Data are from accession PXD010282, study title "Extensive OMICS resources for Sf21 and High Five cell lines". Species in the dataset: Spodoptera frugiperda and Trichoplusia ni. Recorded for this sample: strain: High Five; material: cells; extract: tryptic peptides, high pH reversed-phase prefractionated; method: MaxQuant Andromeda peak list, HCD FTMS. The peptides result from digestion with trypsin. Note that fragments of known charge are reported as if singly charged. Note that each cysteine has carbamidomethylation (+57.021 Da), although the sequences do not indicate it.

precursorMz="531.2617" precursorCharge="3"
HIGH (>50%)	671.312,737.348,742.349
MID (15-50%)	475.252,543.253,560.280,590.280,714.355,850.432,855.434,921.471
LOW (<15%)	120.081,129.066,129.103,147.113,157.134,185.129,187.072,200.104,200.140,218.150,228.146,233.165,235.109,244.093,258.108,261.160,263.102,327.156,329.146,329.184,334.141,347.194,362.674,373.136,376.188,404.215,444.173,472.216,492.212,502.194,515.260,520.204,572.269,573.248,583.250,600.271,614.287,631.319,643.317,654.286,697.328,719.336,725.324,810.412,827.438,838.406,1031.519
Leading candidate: AREDAQALFDAGEAK
Confidence in the match: very high, 99%
Modifications: none
Theoretical neutral mass: 1590.7638 Da
Precursor error: -0.3 ppm
Explained intensity: 94%
Bonds covered: 12 of 14
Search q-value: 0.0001
Measured neutral mass: 1590.763 Da
Order not fixed by the main ion series: A1-R2, E3-D4
Matched peaks: [(120.081, "immonium F"), (129.066, "AG internal"), (129.103, "y1-H2O"), (147.113, "y1"), (157.134, "AL-CO internal"), (185.129, "AL internal"), (187.072, "DA internal"), (200.104, "AQ internal"), (200.140, "y2-H2O"), (218.150, "y2"), (228.146, "b2"), (233.165, "LF-CO internal"), (235.109, "FD-CO internal"), (244.093, "DAG internal"), (258.108, "AGE internal"), (261.160, "LF internal"), (263.102, "FD internal"), (327.156, "b6-H2O++"), (329.146, "AGEA internal"), (329.184, "y3-H2O"), (334.141, "FDA internal"), (347.194, "y3"), (362.674, "b7-H2O++"), (373.136, "DAGE internal"), (376.188, "LFD internal"), (404.215, "y4"), (444.173, "EDAQ internal"), (472.216, "b4"), (475.252, "y5"), (515.260, "a5"), (543.253, "b5"), (572.269, "y6-H2O"), (573.248, "y6-NH3"), (590.280, "y6"), (614.287, "b12-H2O++"), (643.317, "a6"), (654.286, "b6-NH3"), (671.312, "b6"), (714.355, "a7"), (719.336, "y7-H2O"), (725.324, "b7-NH3"), (737.348, "y7"), (742.349, "b7"), (827.438, "a8"), (838.406, "b8-NH3"), (850.432, "y8"), (855.434, "b8"), (921.471, "y9"), (1031.519, "y10-H2O")]